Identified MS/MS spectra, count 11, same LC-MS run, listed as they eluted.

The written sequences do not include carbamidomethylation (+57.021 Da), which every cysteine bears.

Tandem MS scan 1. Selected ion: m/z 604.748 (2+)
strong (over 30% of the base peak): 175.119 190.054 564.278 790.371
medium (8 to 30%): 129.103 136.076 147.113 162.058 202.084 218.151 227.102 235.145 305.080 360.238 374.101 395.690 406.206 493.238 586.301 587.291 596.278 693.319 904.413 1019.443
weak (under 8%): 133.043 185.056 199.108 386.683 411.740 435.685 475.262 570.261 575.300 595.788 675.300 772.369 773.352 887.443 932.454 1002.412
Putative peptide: [Acetyl]-M[Oxidation]DNPEASGSSR (near certain, 99%)
Explained intensity: 65%
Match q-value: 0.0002
Protein match: Lysosomal dipeptide transporter MFSD1 (A0A8R1WK23)
Order taken from the database: G8-S10
Fragment matches: 175.119 -> y1; 406.206 -> y4; 493.238 -> y5; 564.278 -> y6; 693.319 -> y7; 790.371 -> y8; 395.690 -> y8 2+; 904.413 -> y9; 1019.443 -> y10; 190.054 -> b1; 305.080 -> b2; 773.352 -> y8-NH3; 386.683 -> y8-H2O 2+; 1002.412 -> y10-NH3; 162.058 -> a1; 199.108 -> internal PE-CO; 227.102 -> internal PE

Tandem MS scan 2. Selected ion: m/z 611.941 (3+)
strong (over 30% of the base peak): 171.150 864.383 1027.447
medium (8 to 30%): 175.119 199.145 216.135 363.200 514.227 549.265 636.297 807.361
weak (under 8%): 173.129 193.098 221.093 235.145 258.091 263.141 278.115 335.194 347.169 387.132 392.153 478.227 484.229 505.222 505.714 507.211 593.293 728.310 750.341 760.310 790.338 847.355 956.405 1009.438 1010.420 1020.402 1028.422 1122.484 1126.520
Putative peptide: VSKPCELTCM[Oxidation]QHGDR (very likely, 90%)
Explained intensity: 7%
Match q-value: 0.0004
Order taken from the database: V1-K3, P4-L7, T8-Q11, G13-D14
Fragment matches: 175.119 -> y1; 347.169 -> y3; 484.229 -> y4; 1020.402 -> y8; 760.310 -> y12 2+; 507.211 -> y12 3+; 956.405 -> y8-CH4SO; 728.310 -> y12-CH4SO 2+

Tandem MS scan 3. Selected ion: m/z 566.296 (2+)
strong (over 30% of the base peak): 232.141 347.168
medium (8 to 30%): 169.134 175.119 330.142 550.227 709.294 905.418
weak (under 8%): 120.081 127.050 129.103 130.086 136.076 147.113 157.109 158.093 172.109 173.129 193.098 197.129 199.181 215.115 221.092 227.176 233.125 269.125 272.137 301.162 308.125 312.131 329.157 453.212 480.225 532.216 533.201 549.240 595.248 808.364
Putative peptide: LIPVNDSSMR (near certain, 99%)
Explained intensity: 23%
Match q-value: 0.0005
Protein match: KETTIN (Bmkettin, Q8T103)
Order taken from the database: S7-M9
Fragment matches: 175.119 -> y1; 480.225 -> y4; 595.248 -> y5; 709.294 -> y6; 808.364 -> y7; 905.418 -> y8; 453.212 -> y8 2+; 227.176 -> b2; 157.109 -> y1-H2O; 158.093 -> y1-NH3; 199.181 -> a2

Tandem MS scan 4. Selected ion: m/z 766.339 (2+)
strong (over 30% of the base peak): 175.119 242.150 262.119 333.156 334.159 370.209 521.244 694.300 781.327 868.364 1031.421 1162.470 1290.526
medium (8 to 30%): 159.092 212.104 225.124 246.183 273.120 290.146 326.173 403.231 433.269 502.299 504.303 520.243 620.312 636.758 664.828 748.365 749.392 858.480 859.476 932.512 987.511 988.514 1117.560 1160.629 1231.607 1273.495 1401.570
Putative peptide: LQQMYSSPCFDR (near certain, 99%)
Explained intensity: 55%
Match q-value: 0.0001
Protein match: Fatty acyl-CoA reductase (A0A8R1WMQ3)
Order taken from the database: L1-Q2, P8-F10
Fragment matches: 175.119 -> y1; 290.146 -> y2; 694.300 -> y5; 781.327 -> y6; 868.364 -> y7; 1031.421 -> y8; 1162.470 -> y9; 1290.526 -> y10; 242.150 -> b2; 370.209 -> b3; 273.120 -> y2-NH3; 1273.495 -> y10-NH3; 636.758 -> y10-H2O 2+; 1401.570 -> y11-NH3; 225.124 -> b2-NH3

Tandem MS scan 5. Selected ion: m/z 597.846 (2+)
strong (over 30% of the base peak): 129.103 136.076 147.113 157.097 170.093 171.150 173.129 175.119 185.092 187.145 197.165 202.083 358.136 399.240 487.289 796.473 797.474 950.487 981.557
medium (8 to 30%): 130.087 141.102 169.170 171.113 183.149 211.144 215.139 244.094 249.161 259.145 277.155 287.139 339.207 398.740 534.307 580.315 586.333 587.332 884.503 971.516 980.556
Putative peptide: TIPSPLQSPVR (very likely, 90%)
Explained intensity: 18%
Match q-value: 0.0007
Order taken from the database: T1-I2, P3-S4, P5-L6, Q7-V10
Fragment matches: 175.119 -> y1; 586.333 -> y5; 796.473 -> y7; 398.740 -> y7 2+; 980.556 -> y9; 215.139 -> b2; 187.145 -> a2

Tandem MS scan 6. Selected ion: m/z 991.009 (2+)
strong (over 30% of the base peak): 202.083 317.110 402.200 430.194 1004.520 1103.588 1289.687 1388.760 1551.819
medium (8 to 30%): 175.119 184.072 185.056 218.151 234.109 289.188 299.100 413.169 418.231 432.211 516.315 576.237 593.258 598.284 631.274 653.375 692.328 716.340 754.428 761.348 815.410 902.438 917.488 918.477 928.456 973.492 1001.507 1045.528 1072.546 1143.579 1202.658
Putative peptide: NSDIYVSVVSYTHQVAAK (near certain, 99%)
Explained intensity: 76%
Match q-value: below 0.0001
Protein match: Rab GDP dissociation inhibitor (101738804, A0A8R2ANU0)
Order taken from the database: N1-S2, Q14-V15, A17-K18
Fragment matches: 218.151 -> y2; 289.188 -> y3; 516.315 -> y5; 653.375 -> y6; 754.428 -> y7; 917.488 -> y8; 1004.520 -> y9; 1103.588 -> y10; 1202.658 -> y11; 1289.687 -> y12; 1388.760 -> y13; 1551.819 -> y14; 202.083 -> b2; 317.110 -> b3; 430.194 -> b4; 593.258 -> b5; 692.328 -> b6; 184.072 -> b2-H2O; 185.056 -> b2-NH3; 299.100 -> b3-H2O; 413.169 -> b4-NH3; 576.237 -> b5-NH3; 761.348 -> b7-H2O; 402.200 -> a4

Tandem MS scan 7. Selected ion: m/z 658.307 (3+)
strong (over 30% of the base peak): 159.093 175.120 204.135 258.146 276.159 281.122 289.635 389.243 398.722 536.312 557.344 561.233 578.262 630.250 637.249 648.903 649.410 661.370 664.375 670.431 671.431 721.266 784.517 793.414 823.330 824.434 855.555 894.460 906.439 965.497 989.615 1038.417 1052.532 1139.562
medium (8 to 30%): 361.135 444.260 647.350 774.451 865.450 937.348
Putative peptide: LGDM[Oxidation]QCLSSATEQFLEK (near certain, 99%)
Explained intensity: 40%
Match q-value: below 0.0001
Order taken from the database: L1-Q5, E16-K17
Fragment matches: 276.159 -> y2; 389.243 -> y3; 536.312 -> y4; 664.375 -> y5; 793.414 -> y6; 894.460 -> y7; 965.497 -> y8; 1052.532 -> y9; 1139.562 -> y10; 561.233 -> b5; 721.266 -> b6; 647.350 -> y5-NH3; 258.146 -> a3

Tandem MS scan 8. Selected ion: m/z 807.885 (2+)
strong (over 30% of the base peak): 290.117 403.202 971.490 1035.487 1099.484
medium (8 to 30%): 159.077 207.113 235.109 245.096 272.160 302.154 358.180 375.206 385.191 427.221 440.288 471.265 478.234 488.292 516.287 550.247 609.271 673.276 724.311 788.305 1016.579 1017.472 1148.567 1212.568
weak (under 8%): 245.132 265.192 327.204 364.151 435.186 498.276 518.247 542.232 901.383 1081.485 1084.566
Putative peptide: TGMLLPTLDMTM[Oxidation]M[Oxidation]K (very likely, 90%)
Explained intensity: 72%
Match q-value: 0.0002
Order taken from the database: T1-G2, P6-T7, T11-K14
Fragment matches: 542.232 -> y4; 673.276 -> y5; 788.305 -> y6; 901.383 -> y7; 1099.484 -> y9; 550.247 -> y9 2+; 1212.568 -> y10; 159.077 -> b2; 290.117 -> b3; 403.202 -> b4; 516.287 -> b5; 478.234 -> y4-CH4SO; 609.271 -> y5-CH4SO; 1035.487 -> y9-CH4SO; 1081.485 -> y9-H2O; 518.247 -> y9-CH4SO 2+; 1148.567 -> y10-CH4SO; 385.191 -> b4-H2O; 498.276 -> b5-H2O; 375.206 -> a4; 488.292 -> a5; 245.132 -> internal ML; 302.154 -> internal GML; 427.221 -> internal PTLD

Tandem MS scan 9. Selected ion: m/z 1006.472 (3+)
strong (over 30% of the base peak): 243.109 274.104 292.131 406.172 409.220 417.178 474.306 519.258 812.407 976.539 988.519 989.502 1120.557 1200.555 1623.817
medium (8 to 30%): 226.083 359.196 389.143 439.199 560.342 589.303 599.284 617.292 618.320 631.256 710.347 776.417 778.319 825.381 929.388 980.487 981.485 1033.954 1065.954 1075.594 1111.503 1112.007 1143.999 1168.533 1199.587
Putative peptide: TGDIEDFPGFDSLPCYQVTVTDKGEVK (very likely, 90%)
Explained intensity: 36%
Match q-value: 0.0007
Order taken from the database: T1-D3, I4-D6, P8-L13, P14-Q17, T19-V20, T21-D22, K23-K27
Fragment matches: 560.342 -> y5; 776.417 -> y7; 976.539 -> y9; 1075.594 -> y10; 1623.817 -> y14; 812.407 -> y14 2+; 1120.557 -> y20 2+; 274.104 -> b3; 631.256 -> b6; 778.319 -> b7; 417.178 -> internal DFPG; 617.292 -> internal PGFDSL

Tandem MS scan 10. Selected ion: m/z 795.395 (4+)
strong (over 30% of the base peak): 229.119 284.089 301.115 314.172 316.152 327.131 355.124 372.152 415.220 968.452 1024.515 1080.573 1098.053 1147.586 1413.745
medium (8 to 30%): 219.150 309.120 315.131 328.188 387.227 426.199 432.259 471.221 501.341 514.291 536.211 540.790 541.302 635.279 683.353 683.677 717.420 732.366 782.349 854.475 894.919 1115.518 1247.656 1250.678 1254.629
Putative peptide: GNEAVSLDVVFPDADHVYGIPEHTDGLALK (very likely, 90%)
Explained intensity: 76%
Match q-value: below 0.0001
Order taken from the database: G1-E3, S6-L7, D8-V9, P12-V17, G19-I20, P21-E22, T24-D25, G26-K30
Fragment matches: 501.341 -> y5; 717.420 -> y7; 854.475 -> y8; 1080.573 -> y10; 540.790 -> y10 2+; 1250.678 -> y12; 1413.745 -> y13; 1024.515 -> y19 2+; 1098.053 -> y20 2+; 732.366 -> y20 3+; 1147.586 -> y21 2+; 1254.629 -> y23 2+; 301.115 -> b3; 372.152 -> b4; 471.221 -> b5; 284.089 -> b3-NH3; 355.124 -> b4-NH3; 229.119 -> internal LD; 314.172 -> internal DVV; 315.131 -> internal NEA; 316.152 -> internal SLD; 328.188 -> internal LDV; 415.220 -> internal VSLD; 536.211 -> internal PDADH; 635.279 -> internal PDADHV

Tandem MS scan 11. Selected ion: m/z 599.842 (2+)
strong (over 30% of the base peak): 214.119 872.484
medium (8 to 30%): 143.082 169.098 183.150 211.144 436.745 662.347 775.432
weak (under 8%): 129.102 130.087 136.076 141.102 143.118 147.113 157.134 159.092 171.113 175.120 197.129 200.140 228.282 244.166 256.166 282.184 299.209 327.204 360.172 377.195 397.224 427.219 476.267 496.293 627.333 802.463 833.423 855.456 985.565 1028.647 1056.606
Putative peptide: AAALPLWVMAR (near certain, 99%)
Explained intensity: 85%
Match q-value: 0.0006
Order taken from the database: M9-A10
Fragment matches: 175.120 -> y1; 377.195 -> y3; 476.267 -> y4; 662.347 -> y5; 775.432 -> y6; 872.484 -> y7; 436.745 -> y7 2+; 985.565 -> y8; 1056.606 -> y9; 143.082 -> b2; 214.119 -> b3; 327.204 -> b4; 360.172 -> y3-NH3; 855.456 -> y7-NH3; 299.209 -> a4; 183.150 -> internal LP-CO; 211.144 -> internal LP; 256.166 -> internal AAL; 282.184 -> internal ALP; 397.224 -> internal PLW; 496.293 -> internal PLWV; 627.333 -> internal PLWVM; 159.092 -> Imm-W

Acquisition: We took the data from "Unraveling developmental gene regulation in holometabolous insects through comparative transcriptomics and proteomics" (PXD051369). Taxonomy: Bombyx mori. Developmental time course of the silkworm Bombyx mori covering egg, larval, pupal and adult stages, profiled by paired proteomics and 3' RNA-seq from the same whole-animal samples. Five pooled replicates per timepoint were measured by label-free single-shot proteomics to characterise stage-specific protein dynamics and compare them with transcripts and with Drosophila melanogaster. Sample conditions: material: whole animal; time: pupa, day 3 post-pupation; stage: pupa. Proteins were proteolysed with trypsin. Acquired on Orbitrap Exploris 480 with HCD.